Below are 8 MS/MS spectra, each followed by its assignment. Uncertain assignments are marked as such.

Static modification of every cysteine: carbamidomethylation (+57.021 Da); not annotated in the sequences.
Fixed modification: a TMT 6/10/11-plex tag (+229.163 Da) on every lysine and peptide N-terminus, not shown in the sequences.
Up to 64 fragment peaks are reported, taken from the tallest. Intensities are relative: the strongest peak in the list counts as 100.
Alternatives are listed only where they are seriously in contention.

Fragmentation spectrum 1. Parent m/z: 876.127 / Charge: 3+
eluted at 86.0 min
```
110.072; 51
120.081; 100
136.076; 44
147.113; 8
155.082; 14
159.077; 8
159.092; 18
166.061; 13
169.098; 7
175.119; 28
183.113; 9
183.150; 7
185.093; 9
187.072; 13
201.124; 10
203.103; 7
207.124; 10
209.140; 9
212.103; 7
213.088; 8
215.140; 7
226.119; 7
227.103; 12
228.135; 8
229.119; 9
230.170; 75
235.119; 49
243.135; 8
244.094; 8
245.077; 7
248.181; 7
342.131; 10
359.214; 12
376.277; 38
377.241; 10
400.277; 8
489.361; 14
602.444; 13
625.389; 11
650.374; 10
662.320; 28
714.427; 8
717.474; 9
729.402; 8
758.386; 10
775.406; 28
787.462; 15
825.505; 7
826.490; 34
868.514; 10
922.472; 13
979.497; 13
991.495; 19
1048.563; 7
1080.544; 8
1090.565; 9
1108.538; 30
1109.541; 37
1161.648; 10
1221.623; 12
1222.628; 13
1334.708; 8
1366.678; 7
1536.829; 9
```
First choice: FVSSPEDVFEVIEEGKSNR (confidence 0.90)
Fragment ions:
```
110.072; 51 ?
120.081; 100 imm F
136.076; 44 ?
147.113; 8 ?
155.082; 14 ?
159.077; 8 ?
159.092; 18 ?
166.061; 13 ?
169.098; 7 ?
175.119; 28 y1
183.113; 9 ?
183.150; 7 ?
185.093; 9 ?
187.072; 13 ?
201.124; 10 ?
203.103; 7 ?
207.124; 10 ?
209.140; 9 ?
212.103; 7 ?
213.088; 8 ?
215.140; 7 ?
226.119; 7 ?
227.103; 12 ?
228.135; 8 ?
229.119; 9 ?
230.170; 75 tag ion
235.119; 49 ?
243.135; 8 ?
244.094; 8 ?
245.077; 7 ?
248.181; 7 ?
342.131; 10 internal PED
359.214; 12 ?
376.277; 38 ?
377.241; 10 b1
400.277; 8 ?
489.361; 14 ?
602.444; 13 ?
625.389; 11 ?
650.374; 10 b4
662.320; 28 ?
714.427; 8 ?
717.474; 9 ?
729.402; 8 ?
758.386; 10 ?
775.406; 28 ?
787.462; 15 ?
825.505; 7 ?
826.490; 34 ?
868.514; 10 ?
922.472; 13 ?
979.497; 13 ?
991.495; 19 b7
1048.563; 7 y7
1080.544; 8 ?
1090.565; 9 b8
1108.538; 30 ?
1109.541; 37 ?
1161.648; 10 y8
1221.623; 12 ?
1222.628; 13 ?
1334.708; 8 ?
1366.678; 7 b10
1536.829; 9 y11
```

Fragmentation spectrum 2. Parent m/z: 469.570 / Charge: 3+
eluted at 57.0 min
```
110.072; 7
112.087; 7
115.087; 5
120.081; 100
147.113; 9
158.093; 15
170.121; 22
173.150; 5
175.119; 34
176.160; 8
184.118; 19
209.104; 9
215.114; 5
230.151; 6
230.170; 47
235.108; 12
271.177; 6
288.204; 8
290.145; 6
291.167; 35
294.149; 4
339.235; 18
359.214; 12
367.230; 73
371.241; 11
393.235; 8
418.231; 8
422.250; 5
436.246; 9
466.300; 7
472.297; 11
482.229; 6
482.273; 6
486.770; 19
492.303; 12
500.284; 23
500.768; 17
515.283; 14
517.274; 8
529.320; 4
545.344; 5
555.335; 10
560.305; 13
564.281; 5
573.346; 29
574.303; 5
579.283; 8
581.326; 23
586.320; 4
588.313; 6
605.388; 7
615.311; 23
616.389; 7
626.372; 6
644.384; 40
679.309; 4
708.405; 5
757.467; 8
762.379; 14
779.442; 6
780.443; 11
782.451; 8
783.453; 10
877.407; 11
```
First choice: HVDFDEM[+15.9949]LR (confidence 0.99)
Fragment ions:
```
110.072; 7 imm H
112.087; 7 imm R-NH3
115.087; 5 ?
120.081; 100 imm F
147.113; 9 ?
158.093; 15 y1-NH3
170.121; 22 ?
173.150; 5 ?
175.119; 34 y1
176.160; 8 ?
184.118; 19 b1 2+
209.104; 9 ?
215.114; 5 ?
230.151; 6 ?
230.170; 47 tag ion
235.108; 12 ?
271.177; 6 y2-NH3
288.204; 8 y2
290.145; 6 ?
291.167; 35 b3 2+
294.149; 4 ?
339.235; 18 a1
359.214; 12 ?
367.230; 73 b1
371.241; 11 y3-CH4SO
393.235; 8 ?
418.231; 8 ?
422.250; 5 ?
436.246; 9 ?
466.300; 7 b2
472.297; 11 ?
482.229; 6 ?
482.273; 6 ?
486.770; 19 ?
492.303; 12 ?
500.284; 23 y4-CH4SO
500.768; 17 ?
515.283; 14 ?
517.274; 8 ?
529.320; 4 ?
545.344; 5 ?
555.335; 10 ?
560.305; 13 ?
564.281; 5 y4
573.346; 29 ?
574.303; 5 ?
579.283; 8 ?
581.326; 23 b3
586.320; 4 ?
588.313; 6 ?
605.388; 7 ?
615.311; 23 y5-CH4SO
616.389; 7 ?
626.372; 6 ?
644.384; 40 ?
679.309; 4 y5
708.405; 5 ?
757.467; 8 ?
762.379; 14 y6-CH4SO
779.442; 6 ?
780.443; 11 ?
782.451; 8 ?
783.453; 10 ?
877.407; 11 y7-CH4SO
```

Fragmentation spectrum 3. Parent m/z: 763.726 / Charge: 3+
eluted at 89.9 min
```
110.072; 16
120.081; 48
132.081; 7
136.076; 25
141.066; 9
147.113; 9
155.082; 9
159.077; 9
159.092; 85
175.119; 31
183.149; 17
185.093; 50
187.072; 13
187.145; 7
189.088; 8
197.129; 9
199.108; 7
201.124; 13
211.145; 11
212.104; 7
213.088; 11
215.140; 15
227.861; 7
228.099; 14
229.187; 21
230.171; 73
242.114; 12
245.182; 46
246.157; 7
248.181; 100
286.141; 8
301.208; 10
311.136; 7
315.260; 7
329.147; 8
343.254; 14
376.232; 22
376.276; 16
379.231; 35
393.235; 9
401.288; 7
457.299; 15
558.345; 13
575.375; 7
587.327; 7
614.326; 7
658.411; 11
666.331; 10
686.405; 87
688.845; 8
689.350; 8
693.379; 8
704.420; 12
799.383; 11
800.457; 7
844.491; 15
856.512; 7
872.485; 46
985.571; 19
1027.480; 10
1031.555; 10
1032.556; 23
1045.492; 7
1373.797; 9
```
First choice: YYGGESASITPLEELFQR (confidence 0.60)
Fragment ions:
```
110.072; 16 ?
120.081; 48 imm F
132.081; 7 ?
136.076; 25 imm Y
141.066; 9 ?
147.113; 9 ?
155.082; 9 ?
159.077; 9 ?
159.092; 85 ?
175.119; 31 y1
183.149; 17 ?
185.093; 50 ?
187.072; 13 ?
187.145; 7 ?
189.088; 8 ?
197.129; 9 ?
199.108; 7 ?
201.124; 13 ?
211.145; 11 ?
212.104; 7 ?
213.088; 11 ?
215.140; 15 ?
227.861; 7 ?
228.099; 14 ?
229.187; 21 ?
230.171; 73 tag ion
242.114; 12 ?
245.182; 46 ?
246.157; 7 ?
248.181; 100 ?
286.141; 8 ?
301.208; 10 ?
311.136; 7 ?
315.260; 7 ?
329.147; 8 ?
343.254; 14 ?
376.232; 22 ?
376.276; 16 ?
379.231; 35 ?
393.235; 9 b1
401.288; 7 ?
457.299; 15 ?
558.345; 13 ?
575.375; 7 ?
587.327; 7 ?
614.326; 7 ?
658.411; 11 ?
666.331; 10 ?
686.405; 87 ?
688.845; 8 ?
689.350; 8 ?
693.379; 8 y12-H2O 2+
704.420; 12 ?
799.383; 11 b5
800.457; 7 ?
844.491; 15 ?
856.512; 7 ?
872.485; 46 ?
985.571; 19 ?
1027.480; 10 ?
1031.555; 10 y8
1032.556; 23 ?
1045.492; 7 ?
1373.797; 9 ?
```

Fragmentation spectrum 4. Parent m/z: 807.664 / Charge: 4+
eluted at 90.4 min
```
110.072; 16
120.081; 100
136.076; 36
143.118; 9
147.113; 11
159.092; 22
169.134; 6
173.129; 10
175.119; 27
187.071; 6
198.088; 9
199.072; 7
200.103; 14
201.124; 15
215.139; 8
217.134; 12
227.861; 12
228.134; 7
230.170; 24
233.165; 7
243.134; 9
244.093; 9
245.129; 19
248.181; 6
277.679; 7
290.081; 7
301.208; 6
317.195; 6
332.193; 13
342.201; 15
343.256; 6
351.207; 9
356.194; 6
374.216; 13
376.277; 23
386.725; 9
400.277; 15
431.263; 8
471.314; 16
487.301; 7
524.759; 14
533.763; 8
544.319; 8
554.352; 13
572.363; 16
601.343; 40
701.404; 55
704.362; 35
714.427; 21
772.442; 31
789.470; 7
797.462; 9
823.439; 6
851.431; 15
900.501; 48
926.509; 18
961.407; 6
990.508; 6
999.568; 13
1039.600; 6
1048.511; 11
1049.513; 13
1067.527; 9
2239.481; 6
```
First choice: AVATEAQVPFLSM[+15.9949]NGSEFIEM[+15.9949]IGGLGAAR (confidence 0.99)
Fragment ions:
```
110.072; 16 ?
120.081; 100 imm F
136.076; 36 ?
143.118; 9 ?
147.113; 11 ?
159.092; 22 ?
169.134; 6 ?
173.129; 10 internal LS-CO
175.119; 27 y1
187.071; 6 ?
198.088; 9 ?
199.072; 7 ?
200.103; 14 internal AQ
201.124; 15 internal LS
215.139; 8 internal IE-CO
217.134; 12 internal PF-CO
227.861; 12 ?
228.134; 7 internal QV
230.170; 24 tag ion
233.165; 7 ?
243.134; 9 internal IE
244.093; 9 ?
245.129; 19 internal PF
248.181; 6 ?
277.679; 7 ?
290.081; 7 ?
301.208; 6 b1
317.195; 6 y3
332.193; 13 ?
342.201; 15 ?
343.256; 6 ?
351.207; 9 ?
356.194; 6 ?
374.216; 13 y4
376.277; 23 ?
386.725; 9 ?
400.277; 15 b2
431.263; 8 ?
471.314; 16 b3
487.301; 7 y5
524.759; 14 ?
533.763; 8 ?
544.319; 8 y6
554.352; 13 b4-H2O
572.363; 16 b4
601.343; 40 y7
701.404; 55 b5
704.362; 35 ?
714.427; 21 y8
772.442; 31 b6
789.470; 7 ?
797.462; 9 y9-CH4SO
823.439; 6 ?
851.431; 15 ?
900.501; 48 b7
926.509; 18 y10-CH4SO
961.407; 6 ?
990.508; 6 y10
999.568; 13 b8
1039.600; 6 ?
1048.511; 11 ?
1049.513; 13 ?
1067.527; 9 ?
2239.481; 6 ?
```

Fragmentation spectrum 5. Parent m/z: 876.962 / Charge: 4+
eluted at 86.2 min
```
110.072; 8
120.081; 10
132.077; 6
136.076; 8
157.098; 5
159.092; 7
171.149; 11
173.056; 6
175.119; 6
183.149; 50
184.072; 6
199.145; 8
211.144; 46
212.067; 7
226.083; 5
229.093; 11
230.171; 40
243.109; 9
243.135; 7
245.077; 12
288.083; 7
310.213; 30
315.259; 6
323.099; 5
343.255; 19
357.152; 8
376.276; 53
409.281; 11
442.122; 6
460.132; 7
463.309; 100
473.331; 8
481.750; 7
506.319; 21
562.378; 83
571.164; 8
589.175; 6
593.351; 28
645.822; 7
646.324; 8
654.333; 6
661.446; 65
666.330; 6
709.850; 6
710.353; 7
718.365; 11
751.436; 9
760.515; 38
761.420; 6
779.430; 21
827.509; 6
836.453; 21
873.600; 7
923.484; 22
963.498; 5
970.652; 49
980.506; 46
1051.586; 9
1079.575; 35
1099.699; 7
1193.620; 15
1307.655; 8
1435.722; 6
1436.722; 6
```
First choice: LYSWGSGVNNQLGVGDGDDELEPIVVVSK (confidence 0.99)
Fragment ions:
```
110.072; 8 ?
120.081; 10 ?
132.077; 6 ?
136.076; 8 imm Y
157.098; 5 internal GV
159.092; 7 imm W
171.149; 11 internal VV-CO
173.056; 6 internal GD
175.119; 6 ?
183.149; 50 internal PI-CO
184.072; 6 ?
199.145; 8 internal VV
211.144; 46 internal PI
212.067; 7 ?
226.083; 5 ?
229.093; 11 internal NN
230.171; 40 tag ion
243.109; 9 internal NQ
243.135; 7 internal EL
245.077; 12 internal DE
288.083; 7 internal DGD
310.213; 30 internal PIV
315.259; 6 a1
323.099; 5 ?
343.255; 19 b1
357.152; 8 internal NNQ
376.276; 53 y1
409.281; 11 internal PIVV
442.122; 6 ?
460.132; 7 ?
463.309; 100 y2
473.331; 8 ?
481.750; 7 ?
506.319; 21 b2
562.378; 83 y3
571.164; 8 ?
589.175; 6 ?
593.351; 28 b3
645.822; 7 ?
646.324; 8 ?
654.333; 6 ?
661.446; 65 y4
666.330; 6 ?
709.850; 6 ?
710.353; 7 ?
718.365; 11 ?
751.436; 9 a4
760.515; 38 y5
761.420; 6 b4-H2O
779.430; 21 b4
827.509; 6 ?
836.453; 21 b5
873.600; 7 y6
923.484; 22 b6
963.498; 5 ?
970.652; 49 y7
980.506; 46 b7
1051.586; 9 a8
1079.575; 35 b8
1099.699; 7 y8
1193.620; 15 b9
1307.655; 8 b10
1435.722; 6 b11
1436.722; 6 b11 isotope
```

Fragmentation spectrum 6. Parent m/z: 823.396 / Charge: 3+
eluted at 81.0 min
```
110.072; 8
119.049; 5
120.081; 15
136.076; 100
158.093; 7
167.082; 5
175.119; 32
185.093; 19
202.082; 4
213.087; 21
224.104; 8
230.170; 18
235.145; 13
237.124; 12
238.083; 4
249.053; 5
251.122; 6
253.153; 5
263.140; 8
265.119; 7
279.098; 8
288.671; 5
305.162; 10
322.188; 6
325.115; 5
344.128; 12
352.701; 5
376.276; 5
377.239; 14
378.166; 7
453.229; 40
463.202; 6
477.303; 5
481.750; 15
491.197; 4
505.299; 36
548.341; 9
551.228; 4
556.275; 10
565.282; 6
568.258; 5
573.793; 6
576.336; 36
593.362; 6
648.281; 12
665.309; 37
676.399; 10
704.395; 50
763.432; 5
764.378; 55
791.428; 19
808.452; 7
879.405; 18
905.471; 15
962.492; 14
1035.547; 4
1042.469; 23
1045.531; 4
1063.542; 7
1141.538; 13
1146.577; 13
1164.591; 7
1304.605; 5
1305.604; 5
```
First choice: FQAQSNGTTYVYDVPDMFR (confidence 0.99)
Fragment ions:
```
110.072; 8 ?
119.049; 5 ?
120.081; 15 imm F
136.076; 100 imm Y
158.093; 7 y1-NH3
167.082; 5 ?
175.119; 32 y1
185.093; 19 internal PD-CO
202.082; 4 internal SN
213.087; 21 internal PD
224.104; 8 ?
230.170; 18 tag ion
235.145; 13 internal YV-CO
237.124; 12 internal TY-CO
238.083; 4 ?
249.053; 5 ?
251.122; 6 ?
253.153; 5 ?
263.140; 8 internal YV
265.119; 7 internal TY
279.098; 8 internal YD
288.671; 5 ?
305.162; 10 y2-NH3
322.188; 6 y2
325.115; 5 ?
344.128; 12 internal PDM
352.701; 5 ?
376.276; 5 ?
377.239; 14 b1
378.166; 7 internal VYD
453.229; 40 y3
463.202; 6 ?
477.303; 5 a2
481.750; 15 ?
491.197; 4 internal PDMF
505.299; 36 b2
548.341; 9 a3
551.228; 4 y4-NH3
556.275; 10 ?
565.282; 6 ?
568.258; 5 y4
573.793; 6 ?
576.336; 36 b3
593.362; 6 ?
648.281; 12 y5-NH3
665.309; 37 y5
676.399; 10 a4
704.395; 50 b4
763.432; 5 a5
764.378; 55 y6
791.428; 19 b5
808.452; 7 ?
879.405; 18 y7
905.471; 15 b6
962.492; 14 b7
1035.547; 4 a8
1042.469; 23 y8
1045.531; 4 b8-H2O
1063.542; 7 b8
1141.538; 13 y9
1146.577; 13 b9-H2O
1164.591; 7 b9
1304.605; 5 y10
1305.604; 5 y10 isotope
```

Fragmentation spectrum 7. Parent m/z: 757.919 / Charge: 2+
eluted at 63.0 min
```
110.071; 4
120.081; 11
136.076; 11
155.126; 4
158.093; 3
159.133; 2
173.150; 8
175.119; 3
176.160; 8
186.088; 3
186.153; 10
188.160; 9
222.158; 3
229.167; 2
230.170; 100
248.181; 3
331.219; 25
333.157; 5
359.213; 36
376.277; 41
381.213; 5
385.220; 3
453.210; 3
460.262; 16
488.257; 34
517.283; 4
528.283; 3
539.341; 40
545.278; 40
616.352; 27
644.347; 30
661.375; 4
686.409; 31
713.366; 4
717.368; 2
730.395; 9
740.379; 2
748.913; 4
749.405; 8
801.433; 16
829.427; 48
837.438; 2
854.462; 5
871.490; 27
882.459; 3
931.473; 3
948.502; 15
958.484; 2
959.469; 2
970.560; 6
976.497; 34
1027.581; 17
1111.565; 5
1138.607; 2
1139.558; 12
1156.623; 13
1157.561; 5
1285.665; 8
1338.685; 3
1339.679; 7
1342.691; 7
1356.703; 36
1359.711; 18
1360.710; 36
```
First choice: EEGVNAFYK (confidence 0.99)
Fragment ions:
```
110.071; 4 ?
120.081; 11 imm F
136.076; 11 imm Y
155.126; 4 ?
158.093; 3 internal NA-CO
159.133; 2 ?
173.150; 8 ?
175.119; 3 ?
176.160; 8 ?
186.088; 3 internal NA
186.153; 10 ?
188.160; 9 ?
222.158; 3 ?
229.167; 2 ?
230.170; 100 tag ion
248.181; 3 ?
331.219; 25 a1
333.157; 5 internal NAF
359.213; 36 b1
376.277; 41 y1
381.213; 5 ?
385.220; 3 ?
453.210; 3 ?
460.262; 16 a2
488.257; 34 b2
517.283; 4 a3
528.283; 3 ?
539.341; 40 y2
545.278; 40 b3
616.352; 27 a4
644.347; 30 b4
661.375; 4 ?
686.409; 31 y3
713.366; 4 ?
717.368; 2 ?
730.395; 9 ?
740.379; 2 b5-H2O
748.913; 4 parent-H2O 2+
749.405; 8 parent-NH3 2+
801.433; 16 a6
829.427; 48 b6
837.438; 2 ?
854.462; 5 y5-NH3
871.490; 27 y5
882.459; 3 ?
931.473; 3 ?
948.502; 15 a7
958.484; 2 b7-H2O
959.469; 2 b7-NH3
970.560; 6 y6
976.497; 34 b7
1027.581; 17 y7
1111.565; 5 a8
1138.607; 2 y8-H2O
1139.558; 12 b8
1156.623; 13 y8
1157.561; 5 ?
1285.665; 8 ?
1338.685; 3 ?
1339.679; 7 ?
1342.691; 7 ?
1356.703; 36 ?
1359.711; 18 ?
1360.710; 36 ?
```

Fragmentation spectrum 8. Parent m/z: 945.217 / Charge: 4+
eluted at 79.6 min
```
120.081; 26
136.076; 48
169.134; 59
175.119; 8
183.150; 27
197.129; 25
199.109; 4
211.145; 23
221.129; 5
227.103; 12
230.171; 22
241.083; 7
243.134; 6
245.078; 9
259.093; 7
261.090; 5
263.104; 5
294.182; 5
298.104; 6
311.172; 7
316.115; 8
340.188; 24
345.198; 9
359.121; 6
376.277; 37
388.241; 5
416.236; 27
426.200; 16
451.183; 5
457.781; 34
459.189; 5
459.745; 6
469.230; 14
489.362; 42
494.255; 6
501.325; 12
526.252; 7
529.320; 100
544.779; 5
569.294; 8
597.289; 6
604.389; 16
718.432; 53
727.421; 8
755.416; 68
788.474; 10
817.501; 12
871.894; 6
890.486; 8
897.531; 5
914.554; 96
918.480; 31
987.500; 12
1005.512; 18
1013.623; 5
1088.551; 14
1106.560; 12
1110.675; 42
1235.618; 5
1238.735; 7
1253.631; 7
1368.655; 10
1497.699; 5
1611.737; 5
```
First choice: DALPEYSTFDENMEAEPLEEGAPVPVNDIK (confidence 0.99)
Fragment ions:
```
120.081; 26 imm F
136.076; 48 imm Y
169.134; 59 internal PV-CO
175.119; 8 ?
183.150; 27 internal LP-CO
197.129; 25 internal PV
199.109; 4 internal PE-CO
211.145; 23 internal LP
221.129; 5 ?
227.103; 12 internal PE
230.171; 22 tag ion
241.083; 7 internal EE-H2O
243.134; 6 internal LE
245.078; 9 internal DE
259.093; 7 internal EE
261.090; 5 internal ME
263.104; 5 internal FD
294.182; 5 y3-NH3 2+
298.104; 6 internal EEG-H2O
311.172; 7 internal PVN
316.115; 8 internal EEG
340.188; 24 internal LPE
345.198; 9 b1
359.121; 6 internal DEN
376.277; 37 y1
388.241; 5 a2
416.236; 27 b2
426.200; 16 internal PVND
451.183; 5 internal STFD
457.781; 34 y6 2+
459.189; 5 ?
459.745; 6 ?
469.230; 14 internal EPLE
489.362; 42 y2
494.255; 6 ?
501.325; 12 a3
526.252; 7 internal PLEEG
529.320; 100 b3
544.779; 5 ?
569.294; 8 ?
597.289; 6 internal PLEEGA
604.389; 16 y3
718.432; 53 y4
727.421; 8 a5
755.416; 68 b5
788.474; 10 ?
817.501; 12 y5
871.894; 6 ?
890.486; 8 a6
897.531; 5 y6-NH3
914.554; 96 y6
918.480; 31 b6
987.500; 12 b7-H2O
1005.512; 18 b7
1013.623; 5 y7
1088.551; 14 b8-H2O
1106.560; 12 b8
1110.675; 42 y8
1235.618; 5 b9-H2O
1238.735; 7 y10
1253.631; 7 b9
1368.655; 10 b10
1497.699; 5 b11
1611.737; 5 b12
```

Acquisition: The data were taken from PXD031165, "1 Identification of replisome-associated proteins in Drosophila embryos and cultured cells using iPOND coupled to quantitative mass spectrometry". The sample is from Drosophila melanogaster. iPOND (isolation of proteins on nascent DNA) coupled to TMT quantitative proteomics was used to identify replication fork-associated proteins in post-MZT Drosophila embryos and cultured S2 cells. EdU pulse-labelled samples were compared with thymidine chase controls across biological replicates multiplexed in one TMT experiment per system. Sample details: extract: iPOND streptavidin pull-down of EdU-labelled nascent chromatin; multiplexed conditions: EdU pulse and thymidine chase replicates. Digestion of the proteins employed trypsin. Frag. method: HCD.